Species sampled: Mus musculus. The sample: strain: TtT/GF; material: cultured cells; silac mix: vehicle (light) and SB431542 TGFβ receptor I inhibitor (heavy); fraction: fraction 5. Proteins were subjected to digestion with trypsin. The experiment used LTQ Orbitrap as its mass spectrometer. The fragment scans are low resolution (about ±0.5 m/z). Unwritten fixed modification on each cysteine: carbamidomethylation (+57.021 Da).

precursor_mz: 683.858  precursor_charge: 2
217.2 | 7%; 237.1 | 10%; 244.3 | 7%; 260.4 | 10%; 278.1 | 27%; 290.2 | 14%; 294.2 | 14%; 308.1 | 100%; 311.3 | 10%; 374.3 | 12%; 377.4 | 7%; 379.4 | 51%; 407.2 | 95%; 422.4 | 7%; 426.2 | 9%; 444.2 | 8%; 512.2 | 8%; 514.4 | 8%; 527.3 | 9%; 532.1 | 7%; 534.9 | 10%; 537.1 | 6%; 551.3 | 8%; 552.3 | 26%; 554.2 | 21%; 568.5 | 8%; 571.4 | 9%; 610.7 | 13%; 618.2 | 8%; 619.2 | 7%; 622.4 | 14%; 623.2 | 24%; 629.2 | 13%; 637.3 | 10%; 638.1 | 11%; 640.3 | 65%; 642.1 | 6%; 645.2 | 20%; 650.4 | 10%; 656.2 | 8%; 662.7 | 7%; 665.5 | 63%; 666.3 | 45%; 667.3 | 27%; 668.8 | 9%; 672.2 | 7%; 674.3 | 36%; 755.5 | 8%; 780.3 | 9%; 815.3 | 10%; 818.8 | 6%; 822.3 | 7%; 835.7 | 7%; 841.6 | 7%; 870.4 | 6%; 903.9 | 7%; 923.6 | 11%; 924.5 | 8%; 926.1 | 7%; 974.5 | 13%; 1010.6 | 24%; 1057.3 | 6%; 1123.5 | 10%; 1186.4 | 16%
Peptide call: GWLSTQAAELER(+6) (0.90)
PTMs: a heavy SILAC label on R12; Molecular formula: C53[13C]6H93N17O20; Matched intensity: 15%; Bonds covered: 6 of 11; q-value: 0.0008; Species: Mus musculus; Residues whose order the peaks leave open: G1-W2, Q6-A7, E9-R12
Matched peaks: y4 552.3, y9 1010.6, y5 623.2, y8 923.6, b8 815.3, y10 1123.5, b5-H2O 527.3, b4-H2O 426.2, b4 444.2, y8 M+1 924.5, b6-NH3 656.2, y7 822.3, b2 244.3